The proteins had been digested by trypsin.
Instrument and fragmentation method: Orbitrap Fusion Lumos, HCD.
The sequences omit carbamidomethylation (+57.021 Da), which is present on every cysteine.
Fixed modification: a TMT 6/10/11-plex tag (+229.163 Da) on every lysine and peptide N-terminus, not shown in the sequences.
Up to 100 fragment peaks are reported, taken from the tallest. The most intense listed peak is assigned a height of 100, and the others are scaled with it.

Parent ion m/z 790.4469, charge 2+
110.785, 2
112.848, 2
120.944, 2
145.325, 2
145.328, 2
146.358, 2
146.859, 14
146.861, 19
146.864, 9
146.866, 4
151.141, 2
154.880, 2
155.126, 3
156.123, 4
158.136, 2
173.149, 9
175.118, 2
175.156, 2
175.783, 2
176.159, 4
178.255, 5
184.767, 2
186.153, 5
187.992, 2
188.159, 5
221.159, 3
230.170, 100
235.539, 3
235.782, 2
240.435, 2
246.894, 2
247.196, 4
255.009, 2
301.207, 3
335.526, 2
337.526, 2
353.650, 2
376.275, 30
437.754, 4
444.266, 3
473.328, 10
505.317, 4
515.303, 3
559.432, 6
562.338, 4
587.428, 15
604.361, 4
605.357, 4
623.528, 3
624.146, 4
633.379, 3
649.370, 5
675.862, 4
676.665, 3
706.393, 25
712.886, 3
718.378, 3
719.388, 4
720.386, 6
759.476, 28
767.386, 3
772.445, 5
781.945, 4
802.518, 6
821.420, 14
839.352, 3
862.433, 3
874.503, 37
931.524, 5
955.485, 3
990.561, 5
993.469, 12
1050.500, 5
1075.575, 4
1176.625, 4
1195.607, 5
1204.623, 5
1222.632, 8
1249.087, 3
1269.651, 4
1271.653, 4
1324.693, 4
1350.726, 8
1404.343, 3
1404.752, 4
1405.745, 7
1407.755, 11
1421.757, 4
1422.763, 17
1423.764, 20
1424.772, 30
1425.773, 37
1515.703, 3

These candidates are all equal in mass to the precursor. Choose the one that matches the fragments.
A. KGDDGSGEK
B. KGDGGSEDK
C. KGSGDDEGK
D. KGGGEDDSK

Choice A, KGDDGSGEK.

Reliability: 99%
What each peak is: 376.275 -> y1 | 505.317 -> y2 | 562.338 -> y3 | 649.370 -> y4 | 706.393 -> y5 | 821.420 -> y6 | 993.469 -> y8 | 587.428 -> b1 | 759.476 -> b3 | 874.503 -> b4 | 437.754 -> b4²⁺ | 931.524 -> b5 | 1075.575 -> b7 | 1204.623 -> b8 | 559.432 -> a1 | 1176.625 -> a8 | 230.170 -> tag ion